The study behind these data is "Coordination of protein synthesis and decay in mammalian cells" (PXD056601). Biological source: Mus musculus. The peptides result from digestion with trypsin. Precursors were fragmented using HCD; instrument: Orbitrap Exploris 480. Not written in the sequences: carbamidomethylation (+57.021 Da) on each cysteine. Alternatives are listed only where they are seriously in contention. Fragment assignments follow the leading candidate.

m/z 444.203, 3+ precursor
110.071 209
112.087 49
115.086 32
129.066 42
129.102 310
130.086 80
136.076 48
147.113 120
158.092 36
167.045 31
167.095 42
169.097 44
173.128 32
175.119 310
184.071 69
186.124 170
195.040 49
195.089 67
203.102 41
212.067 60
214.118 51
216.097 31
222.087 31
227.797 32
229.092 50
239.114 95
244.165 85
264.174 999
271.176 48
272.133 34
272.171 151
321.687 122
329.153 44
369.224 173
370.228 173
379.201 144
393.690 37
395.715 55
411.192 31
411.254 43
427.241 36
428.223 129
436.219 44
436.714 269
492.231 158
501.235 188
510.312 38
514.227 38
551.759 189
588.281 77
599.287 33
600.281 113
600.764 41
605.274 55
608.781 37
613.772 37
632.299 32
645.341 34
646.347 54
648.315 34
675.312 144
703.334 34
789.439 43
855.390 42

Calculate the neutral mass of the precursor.
M = (m/z − 1.00728) × 3 = 1329.587 Da.

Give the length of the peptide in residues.
It contains 11 residues.

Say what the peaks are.
175.119 y_1 +R
272.171 y_2 +P
264.174 y_4²⁺ +VR
321.687 y_5²⁺ +D
379.201 y_6²⁺ +D
436.714 y_7²⁺ +D
501.235 y_8²⁺ +E
551.759 y_9²⁺ +T
608.781 y_10²⁺ +N
229.092 b_2 +NN
158.092 y_1-NH3
510.312 y_4-NH3
855.390 y_7-NH3
492.231 y_8-H2O²⁺
212.067 b_2-NH3
216.097 internal NT
112.087 immonium R-NH3

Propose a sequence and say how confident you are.
  NNTEDDDVRPR	almost certain, 99%

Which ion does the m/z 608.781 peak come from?
m/z 608.781 corresponds to y_10²⁺, i.e. the last 10 residues (NTEDDDVRPR), charge 2+.

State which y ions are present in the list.
y1, y2, y4, y5, y6, y7, y8, y9 and y10.

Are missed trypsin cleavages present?
Count: 0.